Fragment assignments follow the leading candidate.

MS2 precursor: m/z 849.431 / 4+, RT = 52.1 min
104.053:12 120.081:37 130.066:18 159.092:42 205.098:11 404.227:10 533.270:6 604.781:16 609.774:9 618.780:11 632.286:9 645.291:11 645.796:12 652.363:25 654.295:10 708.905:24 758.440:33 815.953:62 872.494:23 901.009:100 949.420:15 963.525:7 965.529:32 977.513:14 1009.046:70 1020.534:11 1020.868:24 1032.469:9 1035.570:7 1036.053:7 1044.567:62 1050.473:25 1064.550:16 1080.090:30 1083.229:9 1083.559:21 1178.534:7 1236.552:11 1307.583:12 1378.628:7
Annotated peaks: 104.053 [M immonium], 120.081 [F immonium], 159.092 [W immonium], 205.098 [b2], 404.227 [y4], 533.270 [y5], 609.774 [b11-H2O^2], 618.780 [b11^2], 645.291 [b12-H2O^2], 645.796 [b12-H2O^2+i], 652.363 [y12^2], 654.295 [b12^2], 708.905 [y13^2], 758.440 [y14^2], 815.953 [y15^2], 872.494 [y16^2], 901.009 [y17^2], 949.420 [b9], 965.529 [y18^2], 977.513 [y9], 1009.046 [y19^2], 1020.534 [y29^3], 1020.868 [y29^3+i], 1032.469 [b10-H2O], 1036.053 [y20-NH3^2], 1044.567 [y20^2], 1050.473 [b10], 1080.090 [y21^2], 1236.552 [b11], 1307.583 [b12], 1378.628 [b13]
Potential peptides:
1. FGMGDDRVATWAASEGIDVLGRLPFSLEAASR - 99%
Formula: C149H232N42O47S
Matched intensity: 87%
Bond coverage: 17 of 31
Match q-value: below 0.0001
From protein: Iron-sulfur cluster-binding/ATPase domain protein (DVU_2104, Q72A93)
Location: 238-269
Measured neutral mass: 3393.695 Da
Residues the ladder does not order: F1-G2, G4-A9, G21-L23, P24-L27, A29-R32

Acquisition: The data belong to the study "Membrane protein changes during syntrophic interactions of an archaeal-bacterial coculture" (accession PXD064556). The study covers Nitratidesulfovibrio vulgaris str. Hildenborough and Methanococcus maripaludis S2. The sample: material: whole cells; medium: CCMA medium, anaerobic, 37 °C; time: stationary phase. Protease for the digest: trypsin. Instrument: Orbitrap Exploris 480, HCD.